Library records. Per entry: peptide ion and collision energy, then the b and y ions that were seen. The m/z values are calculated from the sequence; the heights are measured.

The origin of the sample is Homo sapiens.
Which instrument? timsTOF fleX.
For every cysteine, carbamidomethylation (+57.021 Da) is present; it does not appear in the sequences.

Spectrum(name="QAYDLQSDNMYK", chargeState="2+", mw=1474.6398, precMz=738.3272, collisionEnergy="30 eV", msms={200.103: (962, "b2"), 363.166: (913, "b3"), 478.193: (666, "b4"), 555.260: (641, "y4"), 591.277: (530, "b5"), 670.286: (691, "y5"), 719.336: (641, "b6"), 757.319: (999, "y6"), 885.377: (518, "y7"), 921.395: (481, "b8"), 998.461: (617, "y8"), 1113.488: (715, "y9"), 1276.551: (801, "y10"), 1329.542: (432, "b11")})

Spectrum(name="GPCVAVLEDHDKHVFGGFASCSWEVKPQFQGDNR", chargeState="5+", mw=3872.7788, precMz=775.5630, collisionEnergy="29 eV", msms={289.162: (491, "y2"), 414.181: (541, "b4"), 485.218: (536, "b5"), 545.275: (50, "y9^2"), 589.269: (290, "y5"), 594.810: (999, "y10^2"), 659.331: (592, "y11^2"), 752.371: (424, "y12^2"), 795.887: (524, "y13^2"), 864.396: (56, "y7"), 875.902: (614, "y14^2"), 881.422: (296, "b16^2"), 961.449: (184, "y8"), 983.467: (195, "b18^2"), 1062.502: (307, "b20^2"), 1078.499: (240, "b10"), 1186.033: (318, "b22^2")})

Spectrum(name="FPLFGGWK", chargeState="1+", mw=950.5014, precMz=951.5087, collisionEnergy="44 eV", msms={358.213: (696, "b3"), 447.235: (589, "y4"), 505.281: (178, "b4"), 562.302: (633, "b5"), 594.303: (999, "y5"), 619.324: (731, "b6"), 707.388: (366, "y6"), 804.440: (490, "y7"), 805.403: (526, "b7")})

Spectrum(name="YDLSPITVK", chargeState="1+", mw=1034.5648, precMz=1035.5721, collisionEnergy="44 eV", msms={279.098: (742, "b2"), 557.366: (856, "y5"), 689.350: (699, "b6"), 757.482: (999, "y7"), 889.467: (257, "b8")})

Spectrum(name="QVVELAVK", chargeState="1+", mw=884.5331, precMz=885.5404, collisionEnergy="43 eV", msms={228.134: (843, "b2"), 559.345: (999, "y5"), 640.366: (406, "b6"), 658.413: (843, "y6"), 739.435: (593, "b7")})